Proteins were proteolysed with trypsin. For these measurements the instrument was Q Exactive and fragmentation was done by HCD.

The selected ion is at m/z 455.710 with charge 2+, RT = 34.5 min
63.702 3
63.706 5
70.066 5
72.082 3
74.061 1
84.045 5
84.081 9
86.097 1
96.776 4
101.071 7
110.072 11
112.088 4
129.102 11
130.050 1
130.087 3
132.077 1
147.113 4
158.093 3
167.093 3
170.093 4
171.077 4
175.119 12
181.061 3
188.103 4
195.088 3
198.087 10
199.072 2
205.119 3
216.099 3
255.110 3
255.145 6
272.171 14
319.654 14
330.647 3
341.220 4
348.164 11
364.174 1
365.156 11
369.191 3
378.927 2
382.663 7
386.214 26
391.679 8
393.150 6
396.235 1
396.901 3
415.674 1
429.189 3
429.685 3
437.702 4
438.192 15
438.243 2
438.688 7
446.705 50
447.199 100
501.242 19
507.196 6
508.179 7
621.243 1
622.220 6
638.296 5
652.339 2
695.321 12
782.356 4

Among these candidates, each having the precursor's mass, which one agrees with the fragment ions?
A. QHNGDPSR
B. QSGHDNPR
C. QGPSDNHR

Answer: B (QSGHDNPR). Ion types: b and y; matched: 3 for A, 11 for B and 3 for C.

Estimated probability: 99%
Identified fragments:
imm. P	70.066
imm. Q-NH3	84.045
a1	101.071
imm. H	110.072
imm. R-NH3	112.088
y1-NH3	158.093
internal GH-CO	167.093
y1	175.119
a2	188.103
internal GH	195.088
b2-H2O	198.087
b2-NH3	199.072
b2	216.099
b3-H2O	255.110
y2-NH3	255.145
y2	272.171
y5 2+	319.654
y6 2+	348.164
y3-NH3	369.191
y3	386.214
y7 2+	391.679
b4-NH3	393.150
parent-H2O 2+	446.705
parent-NH3 2+	447.199
y4	501.242
b5-H2O	507.196
b5-NH3	508.179
b6-H2O	621.243
b6-NH3	622.220
y5	638.296
y6	695.321
y7	782.356